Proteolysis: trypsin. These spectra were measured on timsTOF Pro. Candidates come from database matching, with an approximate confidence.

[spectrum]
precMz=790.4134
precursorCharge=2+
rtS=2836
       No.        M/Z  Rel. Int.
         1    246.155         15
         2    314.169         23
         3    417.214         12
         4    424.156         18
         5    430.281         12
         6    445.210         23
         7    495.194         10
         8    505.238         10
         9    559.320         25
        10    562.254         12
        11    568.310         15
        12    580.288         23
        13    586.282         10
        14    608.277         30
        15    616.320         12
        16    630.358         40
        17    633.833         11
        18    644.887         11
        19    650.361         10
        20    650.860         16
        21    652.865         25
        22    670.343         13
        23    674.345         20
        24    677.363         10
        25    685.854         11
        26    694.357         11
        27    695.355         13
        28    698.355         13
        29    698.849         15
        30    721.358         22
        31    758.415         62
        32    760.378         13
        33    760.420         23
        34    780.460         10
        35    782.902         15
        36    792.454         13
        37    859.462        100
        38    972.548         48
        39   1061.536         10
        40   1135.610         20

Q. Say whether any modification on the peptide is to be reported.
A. None.

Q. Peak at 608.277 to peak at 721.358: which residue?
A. Difference 113.081, in line with leucine or isoleucine (L/I) (residue mass 113.084).

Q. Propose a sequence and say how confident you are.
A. {"LAEMYLTQAEALAR": "near certain"}

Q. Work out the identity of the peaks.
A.
- 246.155: y2
- 314.169: b3
- 417.214: a4
- 424.156: internal-EMY
- 430.281: y4
- 445.210: b4
- 495.194: internal-AEMY
- 559.320: y5
- 568.310: y10++
- 608.277: b5
- 630.358: y6
- 633.833: y11++
- 698.355: y12++
- 721.358: b6
- 758.415: y7
- 859.462: y8
- 972.548: y9
- 1135.610: y10

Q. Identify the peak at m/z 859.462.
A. m/z 859.462 is labelled y8, which refers to the last 8 residues (TQAEALAR), charge 1+.

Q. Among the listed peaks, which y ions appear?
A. y2, y4, y5, y6, y7, y8, y9, y10, y11 and y12.

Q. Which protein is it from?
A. RagB/SusD family nutrient uptake outer membrane protein (E1I98_18560, A0A4R4GEE8), residues 380 to 393; the same sequence is also encoded elsewhere (other genes: 3).